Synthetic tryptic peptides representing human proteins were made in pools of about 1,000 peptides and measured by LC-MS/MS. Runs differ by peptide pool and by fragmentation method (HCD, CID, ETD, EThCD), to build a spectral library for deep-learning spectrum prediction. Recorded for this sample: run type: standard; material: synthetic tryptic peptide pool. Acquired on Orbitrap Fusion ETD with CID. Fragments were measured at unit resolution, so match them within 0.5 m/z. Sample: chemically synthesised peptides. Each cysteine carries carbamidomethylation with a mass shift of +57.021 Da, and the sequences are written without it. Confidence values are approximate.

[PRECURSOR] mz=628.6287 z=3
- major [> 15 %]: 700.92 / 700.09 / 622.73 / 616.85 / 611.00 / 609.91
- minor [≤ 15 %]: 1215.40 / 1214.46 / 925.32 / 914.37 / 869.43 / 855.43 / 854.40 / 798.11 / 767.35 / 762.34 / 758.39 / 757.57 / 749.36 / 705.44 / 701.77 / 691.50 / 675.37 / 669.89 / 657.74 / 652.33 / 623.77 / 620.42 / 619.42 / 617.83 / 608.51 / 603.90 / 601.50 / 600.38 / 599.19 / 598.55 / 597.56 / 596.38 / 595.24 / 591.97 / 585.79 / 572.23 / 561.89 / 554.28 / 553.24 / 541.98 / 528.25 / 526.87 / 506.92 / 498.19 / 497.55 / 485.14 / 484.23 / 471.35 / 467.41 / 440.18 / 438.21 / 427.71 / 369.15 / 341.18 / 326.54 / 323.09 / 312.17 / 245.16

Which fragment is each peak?
| m/z | ion |
|---|---|
| 312.17 | y2 |
| 440.18 | y3 |
| 553.24 | y4 |
| 652.33 | y5 |
| 767.35 | y6 |
| 854.40 | y7 |
| 471.35 | y8^2 |
| 669.89 | y11^2 |
| 705.44 | y12^2 |
| 798.11 | y14^2 |
| 585.79 | y15^3 |
| 616.85 | b11^2 |
| 855.43 | b15^2 |
| 749.36 | y6-18 |
| 528.25 | b5-18 |
| 762.34 | b7-18 |
| 1214.46 | b11-18 |
| 622.73 | p-18^3 |
| 554.28 | y4 M+1 |

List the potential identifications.
  ECGKAFSYSSDVIQHR (confidence 99%)

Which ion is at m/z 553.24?
You are looking at y4 at m/z 553.24, which corresponds to the last 4 residues (IQHR), charge 1+.